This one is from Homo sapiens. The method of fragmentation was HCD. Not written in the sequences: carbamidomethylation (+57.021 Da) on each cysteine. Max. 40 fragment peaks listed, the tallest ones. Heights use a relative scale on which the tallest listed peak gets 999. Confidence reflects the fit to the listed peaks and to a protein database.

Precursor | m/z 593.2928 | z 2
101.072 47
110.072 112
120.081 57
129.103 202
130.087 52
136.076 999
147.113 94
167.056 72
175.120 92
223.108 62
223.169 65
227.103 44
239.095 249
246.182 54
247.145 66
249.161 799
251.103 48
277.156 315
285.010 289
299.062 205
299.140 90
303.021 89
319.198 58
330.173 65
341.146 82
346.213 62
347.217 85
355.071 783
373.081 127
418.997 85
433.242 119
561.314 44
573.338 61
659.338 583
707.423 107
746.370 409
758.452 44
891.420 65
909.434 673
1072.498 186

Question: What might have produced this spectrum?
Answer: {"IYYSPENTAK": "confident"}

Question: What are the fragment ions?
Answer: y1 147.113; y3 319.198; y4 433.242; y6 659.338; y6 2+ 330.173; y7 746.370; y8 909.434; y9 1072.498; b2 277.156; y1-H2O 129.103; y1-NH3 130.087; y8-H2O 891.420; a2 249.161; int YS-CO 223.108; int PE 227.103; int YS 251.103; int PEN 341.146; imm. Y 136.076

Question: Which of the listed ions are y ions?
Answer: y1, y3, y4, y6, y7, y8 and y9.

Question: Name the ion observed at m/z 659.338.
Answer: For m/z 659.338, the assignment is y6: the last 6 residues (PENTAK), charge 1+.